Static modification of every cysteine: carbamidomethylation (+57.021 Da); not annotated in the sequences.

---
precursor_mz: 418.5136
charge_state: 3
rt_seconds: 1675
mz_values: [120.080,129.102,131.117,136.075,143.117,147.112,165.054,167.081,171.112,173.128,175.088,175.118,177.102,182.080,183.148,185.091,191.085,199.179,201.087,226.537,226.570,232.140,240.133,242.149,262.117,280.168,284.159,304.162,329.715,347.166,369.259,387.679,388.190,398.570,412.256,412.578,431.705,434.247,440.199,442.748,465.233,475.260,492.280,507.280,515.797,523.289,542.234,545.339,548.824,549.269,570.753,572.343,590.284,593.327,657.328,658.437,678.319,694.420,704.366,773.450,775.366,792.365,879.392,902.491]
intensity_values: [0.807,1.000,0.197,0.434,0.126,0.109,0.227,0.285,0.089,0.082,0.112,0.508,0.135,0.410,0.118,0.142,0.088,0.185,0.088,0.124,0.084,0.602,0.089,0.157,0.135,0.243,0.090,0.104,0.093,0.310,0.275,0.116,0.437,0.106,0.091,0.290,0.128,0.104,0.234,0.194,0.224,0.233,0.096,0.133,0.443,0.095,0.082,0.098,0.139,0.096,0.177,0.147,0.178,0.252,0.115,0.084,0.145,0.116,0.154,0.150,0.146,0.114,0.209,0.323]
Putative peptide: EMMSPEDMKR (confidence 90%)
PTMs: none; Elemental formula: C49H84N14O18S3; Intensity explained: 12%; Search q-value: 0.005; From protein: Septum site-determining protein MinD (Ferpe_2036, H9UEZ0); Location: 97-106; Neutral mass: 1252.519 Da; Order taken from the database: E1-M3, M8-K9
Annotated peaks: 175.118 y1; 388.190 y6++; 431.705 y7++; 434.247 y3; 549.269 y4; 678.319 y5; 775.366 y6

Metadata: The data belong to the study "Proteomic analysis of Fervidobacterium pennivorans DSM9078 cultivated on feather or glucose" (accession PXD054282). The sample was prepared from Fervidobacterium pennivorans DSM 9078. Sample details: strain: DSM 9078; genome: CP003260. Peptides were generated by digestion with trypsin. The data come from Orbitrap Exploris 480.